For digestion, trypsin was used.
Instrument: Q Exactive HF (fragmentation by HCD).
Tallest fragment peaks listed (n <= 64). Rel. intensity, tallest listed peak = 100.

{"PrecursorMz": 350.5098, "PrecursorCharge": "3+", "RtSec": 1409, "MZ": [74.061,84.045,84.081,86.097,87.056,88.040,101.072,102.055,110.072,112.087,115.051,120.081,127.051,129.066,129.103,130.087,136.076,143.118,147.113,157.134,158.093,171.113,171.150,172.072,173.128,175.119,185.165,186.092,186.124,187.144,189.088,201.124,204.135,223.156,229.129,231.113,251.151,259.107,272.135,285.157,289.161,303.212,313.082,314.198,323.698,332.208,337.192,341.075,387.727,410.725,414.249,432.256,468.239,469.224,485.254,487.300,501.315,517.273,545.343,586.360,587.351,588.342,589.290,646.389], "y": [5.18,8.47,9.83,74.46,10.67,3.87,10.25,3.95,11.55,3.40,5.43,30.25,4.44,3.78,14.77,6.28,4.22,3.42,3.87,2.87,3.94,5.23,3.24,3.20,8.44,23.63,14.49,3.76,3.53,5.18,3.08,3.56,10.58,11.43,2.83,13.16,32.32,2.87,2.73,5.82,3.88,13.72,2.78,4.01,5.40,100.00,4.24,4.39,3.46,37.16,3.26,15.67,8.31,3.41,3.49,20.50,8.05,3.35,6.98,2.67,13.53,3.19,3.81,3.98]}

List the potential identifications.
1. GGDFRDLNR (prob. 99%)

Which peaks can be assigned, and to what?
86.097 (immonium L/I), 87.056 (a2), 88.040 (immonium D), 112.087 (immonium R-NH3), 115.051 (b2), 120.081 (immonium F), 158.093 (y1-NH3), 175.119 (y1), 272.135 (y2-NH3), 289.161 (y2), 337.192 (y5++), 410.725 (y6++), 468.239 (y7++), 517.273 (y4)

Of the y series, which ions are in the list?
y1, y2, y4, y5, y6 and y7.